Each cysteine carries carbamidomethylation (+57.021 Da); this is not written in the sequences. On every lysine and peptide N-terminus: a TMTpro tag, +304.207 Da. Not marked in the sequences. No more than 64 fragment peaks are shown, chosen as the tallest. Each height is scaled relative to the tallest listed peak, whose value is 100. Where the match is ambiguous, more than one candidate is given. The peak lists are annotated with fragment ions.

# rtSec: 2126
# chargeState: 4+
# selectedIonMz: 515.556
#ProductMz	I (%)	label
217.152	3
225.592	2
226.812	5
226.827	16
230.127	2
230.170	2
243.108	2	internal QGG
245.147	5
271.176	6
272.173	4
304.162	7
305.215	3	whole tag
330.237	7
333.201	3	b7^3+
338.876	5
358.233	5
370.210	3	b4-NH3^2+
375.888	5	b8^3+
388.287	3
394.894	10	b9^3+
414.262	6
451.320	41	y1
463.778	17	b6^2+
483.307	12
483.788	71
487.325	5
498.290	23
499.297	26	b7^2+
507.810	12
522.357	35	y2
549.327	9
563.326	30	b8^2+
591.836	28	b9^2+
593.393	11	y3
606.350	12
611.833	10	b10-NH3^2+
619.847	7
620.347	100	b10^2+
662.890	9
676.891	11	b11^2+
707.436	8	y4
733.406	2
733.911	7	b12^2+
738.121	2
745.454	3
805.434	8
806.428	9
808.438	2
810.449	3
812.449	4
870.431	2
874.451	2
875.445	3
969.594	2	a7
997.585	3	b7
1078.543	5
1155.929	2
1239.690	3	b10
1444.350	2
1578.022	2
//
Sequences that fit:
1) RAHSVAAQGGINAAK 99%
Molecular formula: C76[13C]14H153N25[15N]4O25
Explained intensity: 55%
Bonds covered: 9 of 14
Precursor neutral mass: 2058.195 Da
Order taken from the database: R1-A6

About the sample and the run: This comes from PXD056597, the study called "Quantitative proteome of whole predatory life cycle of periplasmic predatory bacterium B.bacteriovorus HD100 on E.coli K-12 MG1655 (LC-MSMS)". The sample was sourced from Bdellovibrio bacteriovorus HD100. Experimental condition: strain: HD100 and K-12 MG1655; material: cell pellet; genotype: wild type; medium: Ca/HEPES buffer. Digested with trypsin. Mass spectrometer used: Orbitrap Fusion Lumos.